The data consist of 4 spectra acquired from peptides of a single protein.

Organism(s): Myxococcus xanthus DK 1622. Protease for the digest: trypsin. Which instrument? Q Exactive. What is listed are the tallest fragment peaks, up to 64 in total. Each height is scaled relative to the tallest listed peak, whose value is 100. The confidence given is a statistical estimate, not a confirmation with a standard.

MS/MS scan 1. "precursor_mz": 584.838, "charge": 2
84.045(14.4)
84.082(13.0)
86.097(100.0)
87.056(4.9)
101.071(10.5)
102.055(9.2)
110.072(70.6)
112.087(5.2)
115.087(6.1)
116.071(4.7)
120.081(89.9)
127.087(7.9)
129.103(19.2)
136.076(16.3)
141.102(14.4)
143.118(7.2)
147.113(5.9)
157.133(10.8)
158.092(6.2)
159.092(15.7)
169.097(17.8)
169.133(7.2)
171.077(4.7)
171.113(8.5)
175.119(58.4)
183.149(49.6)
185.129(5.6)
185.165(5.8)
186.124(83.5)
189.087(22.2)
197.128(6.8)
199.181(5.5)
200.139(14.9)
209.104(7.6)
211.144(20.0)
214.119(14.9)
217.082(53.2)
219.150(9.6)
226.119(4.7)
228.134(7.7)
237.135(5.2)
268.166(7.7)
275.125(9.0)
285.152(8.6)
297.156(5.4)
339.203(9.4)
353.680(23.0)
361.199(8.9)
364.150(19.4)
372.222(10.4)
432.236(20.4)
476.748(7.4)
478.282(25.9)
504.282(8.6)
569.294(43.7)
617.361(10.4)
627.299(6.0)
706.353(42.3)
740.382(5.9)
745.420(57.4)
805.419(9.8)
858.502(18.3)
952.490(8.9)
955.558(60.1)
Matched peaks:
175.119,y1
504.282,y4
617.361,y5
745.420,y7
858.502,y8
955.558,y9
478.282,y9^2
214.119,b2
158.092,y1-NH3
87.056,a1
186.124,a2
268.166,internal PLG
339.203,internal PLGA
86.097,immonium L/I
112.087,immonium R-NH3
Proposed sequence: NVPLGALLTDR
Confidence in the match: near certain, 99%
Alternatives: none close

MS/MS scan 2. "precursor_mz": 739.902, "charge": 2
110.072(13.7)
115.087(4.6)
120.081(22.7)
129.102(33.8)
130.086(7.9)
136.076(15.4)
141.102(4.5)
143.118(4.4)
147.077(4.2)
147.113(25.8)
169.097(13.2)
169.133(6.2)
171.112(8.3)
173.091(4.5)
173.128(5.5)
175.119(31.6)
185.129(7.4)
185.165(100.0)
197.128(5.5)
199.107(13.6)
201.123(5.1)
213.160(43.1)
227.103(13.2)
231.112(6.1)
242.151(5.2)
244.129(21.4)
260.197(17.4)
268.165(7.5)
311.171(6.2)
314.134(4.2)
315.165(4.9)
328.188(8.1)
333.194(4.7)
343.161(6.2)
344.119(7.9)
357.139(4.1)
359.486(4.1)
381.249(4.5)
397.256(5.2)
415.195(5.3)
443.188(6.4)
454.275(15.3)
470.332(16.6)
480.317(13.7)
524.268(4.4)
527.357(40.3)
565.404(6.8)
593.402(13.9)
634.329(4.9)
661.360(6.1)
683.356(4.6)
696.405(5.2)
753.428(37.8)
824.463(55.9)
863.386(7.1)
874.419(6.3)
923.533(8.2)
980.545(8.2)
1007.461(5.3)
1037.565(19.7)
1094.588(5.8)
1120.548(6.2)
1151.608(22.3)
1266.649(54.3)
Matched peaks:
147.113,y1
260.197,y2
397.256,y3
454.275,y4
696.405,y6
753.428,y7
824.463,y8
923.533,y9
980.545,y10
1037.565,y11
1094.588,y12
1151.608,y13
1266.649,y14
683.356,y15^2
213.160,b2
328.188,b3
129.102,y1-H2O
130.086,y1-NH3
185.165,a2
143.118,internal VA-CO
171.112,internal VA
110.072,immonium H
Proposed sequence: LVDGGGGVAGELGHIK
Confidence in the match: near certain, 99%
Alternatives: none close

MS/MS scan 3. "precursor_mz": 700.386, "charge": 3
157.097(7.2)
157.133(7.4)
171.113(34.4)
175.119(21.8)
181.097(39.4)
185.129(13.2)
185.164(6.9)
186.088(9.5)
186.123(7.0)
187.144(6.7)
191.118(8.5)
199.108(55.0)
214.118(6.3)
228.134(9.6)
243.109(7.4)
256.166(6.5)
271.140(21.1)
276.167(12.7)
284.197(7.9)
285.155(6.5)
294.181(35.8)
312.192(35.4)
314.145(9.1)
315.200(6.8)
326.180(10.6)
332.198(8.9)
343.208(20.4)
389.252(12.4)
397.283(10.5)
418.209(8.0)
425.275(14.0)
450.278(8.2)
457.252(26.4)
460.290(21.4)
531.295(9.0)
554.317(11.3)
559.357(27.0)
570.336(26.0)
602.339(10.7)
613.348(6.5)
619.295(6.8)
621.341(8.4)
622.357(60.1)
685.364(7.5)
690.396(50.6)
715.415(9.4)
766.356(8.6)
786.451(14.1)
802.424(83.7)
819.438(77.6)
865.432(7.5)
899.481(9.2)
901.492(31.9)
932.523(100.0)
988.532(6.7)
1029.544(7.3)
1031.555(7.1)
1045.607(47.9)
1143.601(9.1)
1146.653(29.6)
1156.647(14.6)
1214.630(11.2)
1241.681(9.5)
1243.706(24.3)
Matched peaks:
175.119,y1
343.208,y3
457.252,y4
570.336,y5
802.424,y7
901.492,y8
1029.544,y9
1143.601,y10
1214.630,y11
271.140,b3
418.209,b4
531.295,b5
715.415,b7
786.451,b8
326.180,y3-NH3
256.166,internal ALA
284.197,internal LAV
285.155,internal VAN
314.145,internal ANQ
332.198,internal FLA
Proposed sequence: AAQFLALAVANQVTMLNPAR
Confidence in the match: near certain, 99%
Alternatives: none close

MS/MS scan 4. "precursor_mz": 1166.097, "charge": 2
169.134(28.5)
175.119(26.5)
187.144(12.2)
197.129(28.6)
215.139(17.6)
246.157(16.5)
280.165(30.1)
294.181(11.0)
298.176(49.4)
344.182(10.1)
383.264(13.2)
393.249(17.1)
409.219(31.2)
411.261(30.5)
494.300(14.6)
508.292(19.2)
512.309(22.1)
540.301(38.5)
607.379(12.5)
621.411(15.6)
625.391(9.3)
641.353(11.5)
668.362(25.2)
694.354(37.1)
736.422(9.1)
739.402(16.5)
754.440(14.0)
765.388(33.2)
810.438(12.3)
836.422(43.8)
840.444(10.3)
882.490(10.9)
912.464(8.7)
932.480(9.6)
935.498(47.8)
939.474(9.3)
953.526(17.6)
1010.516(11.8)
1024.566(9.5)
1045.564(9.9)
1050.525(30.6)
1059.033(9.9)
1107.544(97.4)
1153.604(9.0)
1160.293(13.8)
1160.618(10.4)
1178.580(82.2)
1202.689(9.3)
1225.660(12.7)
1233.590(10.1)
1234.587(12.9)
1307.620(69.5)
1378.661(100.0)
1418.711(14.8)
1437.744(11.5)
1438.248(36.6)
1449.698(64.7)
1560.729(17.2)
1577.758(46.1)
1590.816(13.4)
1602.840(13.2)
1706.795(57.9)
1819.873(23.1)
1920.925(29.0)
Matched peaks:
175.119,y1
246.157,y2
409.219,y3
508.292,y4
694.354,y6
765.388,y7
836.422,y8
935.498,y9
1050.525,y10
1107.544,y11
1178.580,y12
1307.620,y13
1378.661,y14
1449.698,y15
1577.758,y16
1706.795,y17
1819.873,y18
1920.925,y19
1010.516,y20^2
1059.033,y21^2
215.139,b2
411.261,b4
512.309,b5
625.391,b6
754.440,b7
882.490,b8
953.526,b9
1024.566,b10
1153.604,b11
1560.729,y16-NH3
197.129,b2-H2O
294.181,b3-H2O
393.249,b4-H2O
494.300,b5-H2O
607.379,b6-H2O
736.422,b7-H2O
187.144,a2
383.264,a4
280.165,internal TPV-H2O
298.176,internal TPV
344.182,internal TLE
540.301,internal PVTLE
668.362,internal PVTLEQ
Proposed sequence: ITPVTLEQAAEAGDVAAGEVYAR
Confidence in the match: near certain, 99%
Alternatives: none close

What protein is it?
Glucokinase (glcK, Q1CYA3).

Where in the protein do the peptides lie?
NVPLGALLTDR (87-97), LVDGGGGVAGELGHIK (146-161), ITPVTLEQAAEAGDVAAGEVYAR (213-235), AAQFLALAVANQVTMLNPAR (236-255).

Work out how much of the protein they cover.
70 of 310 residues; coverage 23%.